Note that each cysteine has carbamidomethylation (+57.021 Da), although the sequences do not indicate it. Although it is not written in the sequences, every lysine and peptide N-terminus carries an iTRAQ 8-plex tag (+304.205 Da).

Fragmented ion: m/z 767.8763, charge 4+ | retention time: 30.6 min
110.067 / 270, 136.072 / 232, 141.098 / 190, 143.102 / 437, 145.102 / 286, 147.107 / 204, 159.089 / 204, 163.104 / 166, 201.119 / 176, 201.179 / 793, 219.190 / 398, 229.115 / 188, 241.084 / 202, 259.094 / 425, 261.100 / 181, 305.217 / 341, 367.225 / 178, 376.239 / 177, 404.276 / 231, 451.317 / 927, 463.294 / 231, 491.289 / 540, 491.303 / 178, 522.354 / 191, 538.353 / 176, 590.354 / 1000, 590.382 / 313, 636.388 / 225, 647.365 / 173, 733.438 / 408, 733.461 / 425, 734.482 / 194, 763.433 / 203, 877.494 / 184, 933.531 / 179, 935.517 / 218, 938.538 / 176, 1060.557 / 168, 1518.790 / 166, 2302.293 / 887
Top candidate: WVPPFAQQEQEENM(ox)VSDPNAK
Match probability: 0.90
Modifications: oxidation on M14; Calculated monoisotopic mass: 3067.5171 Da; Explained intensity: 33%; Cleavages seen: 7 of 20; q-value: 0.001; Measured neutral mass: 3067.476 Da; Order not shown by the fragments: P3-V15, S16-D17
Interpreted peaks: y1 = 451.32, y2 = 522.35, y3 = 636.39, y4 = 733.46, y4(2+) = 367.23, y6 = 935.52, b1 = 491.29, b2 = 590.35, a1 = 463.29, imm. W = 159.09

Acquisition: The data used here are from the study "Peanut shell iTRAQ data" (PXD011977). Sample origin: Arachis hypogaea. The proteins underwent trypsin digestion. For these measurements the instrument was TripleTOF 5600.